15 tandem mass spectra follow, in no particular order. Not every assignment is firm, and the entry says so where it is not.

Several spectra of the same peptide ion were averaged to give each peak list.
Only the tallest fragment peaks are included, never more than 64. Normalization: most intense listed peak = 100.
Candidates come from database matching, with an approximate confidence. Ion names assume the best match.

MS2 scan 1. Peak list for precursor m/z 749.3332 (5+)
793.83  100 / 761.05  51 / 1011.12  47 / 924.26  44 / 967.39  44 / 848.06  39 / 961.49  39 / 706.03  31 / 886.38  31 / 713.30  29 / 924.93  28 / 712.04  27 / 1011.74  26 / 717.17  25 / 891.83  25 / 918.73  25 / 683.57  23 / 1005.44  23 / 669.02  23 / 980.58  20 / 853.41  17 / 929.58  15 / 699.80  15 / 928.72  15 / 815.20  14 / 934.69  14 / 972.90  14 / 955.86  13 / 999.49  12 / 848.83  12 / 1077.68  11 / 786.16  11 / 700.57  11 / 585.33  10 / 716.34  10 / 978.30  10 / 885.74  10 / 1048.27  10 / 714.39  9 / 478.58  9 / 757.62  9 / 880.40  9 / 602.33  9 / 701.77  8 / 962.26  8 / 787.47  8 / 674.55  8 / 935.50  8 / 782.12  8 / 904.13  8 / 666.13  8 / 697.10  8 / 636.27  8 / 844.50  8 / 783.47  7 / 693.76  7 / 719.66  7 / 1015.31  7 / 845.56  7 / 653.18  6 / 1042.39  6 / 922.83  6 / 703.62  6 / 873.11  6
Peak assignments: 934.69 [y7], 1011.74 [y16^2+], 848.06 [y19^3+ +Y[+79.9663]FE], 924.26 [y21^3+ +DN], 967.39 [y22^3+ +E], 1011.12 [y23^3+ +M], 585.33 [b5], 713.30 [b6 +Q], 844.50 [b7 +M], 787.47 [y6-H2O], 714.39 [b6 13C], 935.50 [y7 13C]
Top hit: VHNYAQMEDNY[+79.9663]FETDEEDKRVDEEKFLLR
Confidence: 75%
Alternative assignments: VHNYAQMEDNYFET[+79.9663]DEEDKRVDEEKFLLR 5%; VHNY[+79.9663]AQMEDNYFETDEEDKRVDEEKFLLR 5%
Localization is not certain.

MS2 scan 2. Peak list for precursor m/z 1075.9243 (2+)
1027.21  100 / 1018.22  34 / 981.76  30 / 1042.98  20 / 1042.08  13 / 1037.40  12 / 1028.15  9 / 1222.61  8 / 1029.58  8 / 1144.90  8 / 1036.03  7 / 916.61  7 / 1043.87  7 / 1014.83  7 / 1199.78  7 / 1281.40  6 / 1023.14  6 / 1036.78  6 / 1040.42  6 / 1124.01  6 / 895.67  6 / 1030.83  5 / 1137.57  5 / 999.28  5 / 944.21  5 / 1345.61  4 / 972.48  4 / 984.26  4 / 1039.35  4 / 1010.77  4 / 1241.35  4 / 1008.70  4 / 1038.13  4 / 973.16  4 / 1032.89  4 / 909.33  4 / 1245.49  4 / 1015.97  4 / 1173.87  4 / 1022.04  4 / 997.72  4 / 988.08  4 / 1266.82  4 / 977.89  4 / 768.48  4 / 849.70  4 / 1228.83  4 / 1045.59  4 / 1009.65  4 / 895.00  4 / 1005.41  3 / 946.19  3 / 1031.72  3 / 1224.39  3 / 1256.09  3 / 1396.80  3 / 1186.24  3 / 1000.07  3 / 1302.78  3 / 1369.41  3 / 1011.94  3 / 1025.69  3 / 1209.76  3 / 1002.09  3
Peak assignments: 916.61 [y8], 1029.58 [y9 +I], 1396.80 [y12 +DHD], 909.33 [b7-H3PO4], 1137.57 [b9-H3PO4], 1027.21 [prec-H3PO4^2+]
Top hit: YTYC[+57.0215]S[+79.9663]DHDISSFFDVSK
Confidence: 75%
Alternative assignments: YT[+79.9663]YC[+57.0215]SDHDISSFFDVSK 10%; YTYC[+57.0215]SDHDISS[+79.9663]FFDVSK 5%
Localization is not certain.

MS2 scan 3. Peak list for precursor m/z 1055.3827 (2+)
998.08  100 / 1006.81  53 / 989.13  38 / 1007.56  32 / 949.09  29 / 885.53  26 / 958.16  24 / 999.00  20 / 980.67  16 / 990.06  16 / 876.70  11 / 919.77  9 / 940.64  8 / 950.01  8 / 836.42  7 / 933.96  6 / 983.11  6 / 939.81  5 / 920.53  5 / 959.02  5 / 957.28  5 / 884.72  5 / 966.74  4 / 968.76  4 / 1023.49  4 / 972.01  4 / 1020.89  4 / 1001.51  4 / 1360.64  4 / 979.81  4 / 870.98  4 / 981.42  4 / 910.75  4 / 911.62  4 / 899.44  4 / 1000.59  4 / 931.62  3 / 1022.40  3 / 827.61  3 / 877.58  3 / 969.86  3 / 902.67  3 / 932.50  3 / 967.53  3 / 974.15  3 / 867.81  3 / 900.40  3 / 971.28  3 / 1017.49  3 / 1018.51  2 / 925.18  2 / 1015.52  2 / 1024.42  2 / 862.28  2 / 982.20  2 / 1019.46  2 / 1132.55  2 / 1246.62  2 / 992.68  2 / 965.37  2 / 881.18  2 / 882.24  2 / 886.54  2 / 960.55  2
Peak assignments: 899.44 [b8], 1006.81 [prec-H3PO4^2+], 900.40 [b8 13C]
Top hit: S[+79.9663]SSNNTNNMTS[+79.9663]NEIGDHK
Confidence: 25%
Alternative assignments: S[+79.9663]SSNNT[+79.9663]NNMTSNEIGDHK 10%; S[+79.9663]SSNNTNNMT[+79.9663]SNEIGDHK 10%; SSS[+79.9663]NNTNNMTS[+79.9663]NEIGDHK 10%; something else 45%
Localization is not certain.

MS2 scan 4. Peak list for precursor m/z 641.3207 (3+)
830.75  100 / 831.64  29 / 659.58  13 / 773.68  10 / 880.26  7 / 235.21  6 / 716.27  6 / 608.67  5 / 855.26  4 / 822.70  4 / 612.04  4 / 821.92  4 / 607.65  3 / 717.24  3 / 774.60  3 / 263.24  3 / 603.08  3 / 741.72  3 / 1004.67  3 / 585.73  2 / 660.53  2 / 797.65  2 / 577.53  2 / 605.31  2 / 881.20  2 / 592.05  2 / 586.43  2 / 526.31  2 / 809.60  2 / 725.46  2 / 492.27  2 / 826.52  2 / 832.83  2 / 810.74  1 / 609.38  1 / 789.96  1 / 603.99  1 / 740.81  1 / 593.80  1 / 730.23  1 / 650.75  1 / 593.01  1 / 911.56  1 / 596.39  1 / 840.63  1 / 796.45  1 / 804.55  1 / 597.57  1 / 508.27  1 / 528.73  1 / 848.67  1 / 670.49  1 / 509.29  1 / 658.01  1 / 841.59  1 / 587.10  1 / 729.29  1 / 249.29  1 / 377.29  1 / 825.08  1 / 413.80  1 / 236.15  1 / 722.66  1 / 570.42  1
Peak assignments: 659.58 [y11^2+], 716.27 [y12^2+ +I], 773.68 [y13^2+ +D], 830.75 [y14^2+ +N], 263.24 [b2 +YV], 235.21 [a2]
Top hit: YVNDIFNSC[+57.0215]GIIHEIK
Confidence: 99%

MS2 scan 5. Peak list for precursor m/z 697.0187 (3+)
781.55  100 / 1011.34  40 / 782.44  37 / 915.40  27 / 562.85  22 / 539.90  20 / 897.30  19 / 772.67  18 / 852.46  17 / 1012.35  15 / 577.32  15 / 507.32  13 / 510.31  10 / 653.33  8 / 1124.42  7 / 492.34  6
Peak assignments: 577.32 [y6], 897.30 [y8 +C[+57.0215]C[+57.0215]], 1011.34 [y9 +N], 1124.42 [y10 +I], 562.85 [y10^2+], 852.46 [b9], 539.90 [b11^2+ +LI], 915.40 [b17^2+], 510.31 [b5-H2O], 781.55 [y15^2+ or b8], 1012.35 [y9 13C]
Top hit: ITLSLPVGALINC[+57.0215]C[+57.0215]DNSGGK
Confidence: 90%

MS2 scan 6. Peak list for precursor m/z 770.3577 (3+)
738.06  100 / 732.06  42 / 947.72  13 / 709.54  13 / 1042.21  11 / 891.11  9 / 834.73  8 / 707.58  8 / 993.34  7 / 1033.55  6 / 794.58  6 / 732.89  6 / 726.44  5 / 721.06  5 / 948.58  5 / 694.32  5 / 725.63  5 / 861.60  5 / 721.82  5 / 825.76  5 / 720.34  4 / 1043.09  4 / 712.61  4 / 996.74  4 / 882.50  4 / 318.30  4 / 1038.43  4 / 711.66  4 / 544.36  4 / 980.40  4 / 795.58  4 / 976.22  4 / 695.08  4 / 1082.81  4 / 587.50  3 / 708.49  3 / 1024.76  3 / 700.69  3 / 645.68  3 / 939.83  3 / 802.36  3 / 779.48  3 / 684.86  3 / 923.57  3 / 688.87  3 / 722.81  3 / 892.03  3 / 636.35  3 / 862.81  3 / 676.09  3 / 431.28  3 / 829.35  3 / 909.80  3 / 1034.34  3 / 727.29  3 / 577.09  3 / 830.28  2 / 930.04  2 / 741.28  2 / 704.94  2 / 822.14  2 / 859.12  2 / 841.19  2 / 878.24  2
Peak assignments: 318.30 [y3 +GNK], 544.36 [y5 +LL], 707.58 [y6 +Y], 794.58 [y7 +S], 923.57 [y8 +E], 1042.21 [y17^2+], 861.60 [b7], 587.50 [b10-H3PO4^2+], 709.54 [b12-H3PO4^2+], 834.73 [b14-H3PO4^2+], 891.11 [b15-H3PO4^2+], 947.72 [b16-H3PO4^2+], 738.06 [prec-H3PO4^3+], 708.49 [y6 13C], 795.58 [y7 13C]
Top hit: LIDKDYLS[+79.9663]ENDESYLLGNK
Confidence: 95%

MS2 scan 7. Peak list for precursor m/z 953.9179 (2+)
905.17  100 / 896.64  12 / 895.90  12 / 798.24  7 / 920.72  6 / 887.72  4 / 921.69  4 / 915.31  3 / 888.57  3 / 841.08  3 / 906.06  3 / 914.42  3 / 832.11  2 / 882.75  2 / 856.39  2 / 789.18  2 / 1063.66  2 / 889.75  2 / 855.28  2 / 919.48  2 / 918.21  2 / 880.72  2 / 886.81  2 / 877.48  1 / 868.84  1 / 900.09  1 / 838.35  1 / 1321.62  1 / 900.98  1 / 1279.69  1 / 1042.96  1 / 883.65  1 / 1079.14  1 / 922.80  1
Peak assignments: 1063.66 [y9], 914.42 [y8-H2O], 1321.62 [b12-H3PO4], 832.11 [b15-H3PO4^2+], 905.17 [prec-H3PO4^2+]
Top hit: TIMS[+79.9663]DTDMNSKDNVKK
Confidence: 50%
Alternative assignments: T[+79.9663]IMSDTDMNSKDNVKK 25%; TIMSDT[+79.9663]DMNSKDNVKK 5%; TIMSDTDMNS[+79.9663]KDNVKK 5%
Localization is not certain.

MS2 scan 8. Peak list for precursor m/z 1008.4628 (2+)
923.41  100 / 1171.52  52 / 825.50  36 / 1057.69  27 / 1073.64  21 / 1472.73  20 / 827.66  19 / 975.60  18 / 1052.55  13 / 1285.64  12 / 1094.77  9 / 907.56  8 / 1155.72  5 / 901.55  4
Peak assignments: 923.41 [y7], 1171.52 [y9 +TF], 1472.73 [y12 +TSL], 825.50 [y7-H3PO4], 1052.55 [y8-H2O], 1073.64 [y9-H3PO4], 827.66 [b8-H2O]
Top hit: VSPLFTSLTFPC[+57.0215]EISHT[+79.9663]
Confidence: 30%
Alternative assignments: VSPLFTSLTFPC[+57.0215]EIS[+79.9663]HT 25%; something else 45%
Localization is not certain.

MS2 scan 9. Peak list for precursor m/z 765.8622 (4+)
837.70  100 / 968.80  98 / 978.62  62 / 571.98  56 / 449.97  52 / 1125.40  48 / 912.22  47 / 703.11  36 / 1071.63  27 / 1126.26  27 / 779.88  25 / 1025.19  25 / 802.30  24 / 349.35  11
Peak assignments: 1071.63 [y8], 779.88 [y12^2+], 837.70 [y13^2+ +D], 968.80 [y15^2+ +DF], 1125.40 [b9], 802.30 [b13^2+], 449.97 [b8-H3PO4^2+], 571.98 [b10-H3PO4^2+], 703.11 [b12-H3PO4^2+], 1126.26 [b9 13C]
Top hit: KKKDTLS[+79.9663]DEDFDTIC[+57.0215]LYYENLNKK
Confidence: 55%
Alternative assignments: KKKDT[+79.9663]LSDEDFDTIC[+57.0215]LYYENLNKK 35%
Localization is not certain.

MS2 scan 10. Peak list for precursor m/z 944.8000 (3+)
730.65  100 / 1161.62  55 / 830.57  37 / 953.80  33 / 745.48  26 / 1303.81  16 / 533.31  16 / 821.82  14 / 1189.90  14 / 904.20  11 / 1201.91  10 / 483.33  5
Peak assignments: 730.65 [y12^2+], 1161.62 [b10], 821.82 [b14^2+], 1189.90 [y21-H3PO4^2+], 953.80 [b17-H3PO4^2+], 1201.91 [y20-H2O^2+ or y20-NH3^2+]
Top hit: LNKGELEYVDPDIRPPS[+79.9663]PPPIYDK
Confidence: 55%
Alternative assignments: something else 45%

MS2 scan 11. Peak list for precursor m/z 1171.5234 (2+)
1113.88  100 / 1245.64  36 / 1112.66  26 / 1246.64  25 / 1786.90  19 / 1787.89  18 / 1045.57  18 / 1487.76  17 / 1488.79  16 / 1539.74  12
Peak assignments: 1045.57 [y9], 1245.64 [y11 +LS], 1487.76 [y13 +EI], 1539.74 [b13], 1786.90 [y16-H3PO4], 1112.66 [b10-H3PO4], 1246.64 [y11 13C], 1488.79 [y13 13C], 1787.89 [y16-H3PO4 13C]
Top hit: LSEKS[+79.9663]DDEILSEINQGNENK
Confidence: 45%
Alternative assignments: LS[+79.9663]EKSDDEILSEINQGNENK 40%; something else 15%
Localization is not certain.

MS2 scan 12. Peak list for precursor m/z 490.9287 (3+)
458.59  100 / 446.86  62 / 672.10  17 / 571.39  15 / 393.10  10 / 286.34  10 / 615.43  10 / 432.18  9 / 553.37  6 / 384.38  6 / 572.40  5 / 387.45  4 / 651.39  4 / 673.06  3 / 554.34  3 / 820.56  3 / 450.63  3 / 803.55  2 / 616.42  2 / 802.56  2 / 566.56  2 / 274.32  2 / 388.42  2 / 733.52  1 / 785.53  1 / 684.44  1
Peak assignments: 274.32 [y2 +VR], 387.45 [y3 +I], 571.39 [y5 +PS], 286.34 [y5^2+], 672.10 [y11^2+], 733.52 [b6], 553.37 [y5-H2O], 802.56 [b7-H3PO4], 615.43 [y10^2+ or b5-NH3], 458.59 [prec-H3PO4^3+], 572.40 [y5 13C]
Top hit: KLKFDTS[+79.9663]PSIVR
Confidence: 85%
Alternative assignments: KLKFDTSPS[+79.9663]IVR 10%
Localization is not certain.

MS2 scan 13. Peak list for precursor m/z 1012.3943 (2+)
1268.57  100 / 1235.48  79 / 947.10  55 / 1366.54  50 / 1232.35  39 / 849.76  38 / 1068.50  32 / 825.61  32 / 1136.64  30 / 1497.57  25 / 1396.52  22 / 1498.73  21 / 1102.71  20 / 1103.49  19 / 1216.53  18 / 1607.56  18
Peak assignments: 849.76 [y14^2+], 1136.64 [y10-H3PO4], 1216.53 [y10-H2O]
Top hit: YYSNMMS[+79.9663]DQEYNITGK
Confidence: 30%
Alternative assignments: YYSNMMSDQEYNIT[+79.9663]GK 25%; something else 45%
Localization is not certain.

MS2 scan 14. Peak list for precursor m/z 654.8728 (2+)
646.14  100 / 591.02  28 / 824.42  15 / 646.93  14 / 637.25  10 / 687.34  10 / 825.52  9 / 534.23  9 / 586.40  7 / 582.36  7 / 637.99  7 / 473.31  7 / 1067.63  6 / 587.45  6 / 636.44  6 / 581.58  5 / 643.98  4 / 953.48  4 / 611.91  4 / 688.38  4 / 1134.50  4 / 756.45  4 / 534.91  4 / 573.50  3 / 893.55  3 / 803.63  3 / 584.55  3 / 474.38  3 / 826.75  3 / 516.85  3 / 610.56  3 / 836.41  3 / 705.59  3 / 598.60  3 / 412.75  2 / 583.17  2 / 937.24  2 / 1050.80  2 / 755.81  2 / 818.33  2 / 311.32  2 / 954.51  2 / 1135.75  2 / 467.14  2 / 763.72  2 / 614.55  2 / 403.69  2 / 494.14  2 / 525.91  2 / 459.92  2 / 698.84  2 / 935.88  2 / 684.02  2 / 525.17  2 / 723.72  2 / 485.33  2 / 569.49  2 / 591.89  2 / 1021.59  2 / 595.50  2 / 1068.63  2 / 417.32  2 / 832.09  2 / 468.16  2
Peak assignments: 473.31 [y4], 586.40 [y5 +I], 687.34 [y6 +T], 824.42 [y7 +H], 953.48 [y8 +E], 1067.63 [y9 +N], 534.23 [y9^2+], 591.02 [y10^2+ +L], 836.41 [b7], 1021.59 [b9 +NA], 1134.50 [b10 +L], 467.14 [b4-H2O], 818.33 [b7-H2O], 646.14 [prec-H2O^2+], 474.38 [y4 13C], 688.38 [y6 13C], 825.52 [y7 13C], 954.51 [y8 13C], 1068.63 [y9 13C]
Top hit: KLNEHTINALR
Confidence: 99%

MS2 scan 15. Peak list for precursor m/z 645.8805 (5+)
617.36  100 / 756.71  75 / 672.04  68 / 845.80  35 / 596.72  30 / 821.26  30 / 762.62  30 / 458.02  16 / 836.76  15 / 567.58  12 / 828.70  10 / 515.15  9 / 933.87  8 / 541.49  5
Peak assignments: 617.36 [y5], 458.02 [y8^2+ +ALI], 821.26 [y14^2+], 836.76 [b13^2+], 515.15 [y14-H3PO4^3+], 828.70 [b13-NH3^2+], 762.62 [b19-H3PO4^3+], 596.72 [y15^3+ or b14^3+]
Top hit: YDQHKYDMNNEFSNDENS[+79.9663]ALIPHHVK
Confidence: 50%
Alternative assignments: YDQHKYDMNNEFS[+79.9663]NDENSALIPHHVK 30%; YDQHKY[+79.9663]DMNNEFSNDENSALIPHHVK 5%; Y[+79.9663]DQHKYDMNNEFSNDENSALIPHHVK 5%
Localization is not certain.

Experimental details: The origin of the sample is Plasmodium falciparum. Acquired with CID fragmentation. Expect fragment mass errors of up to 0.5 m/z.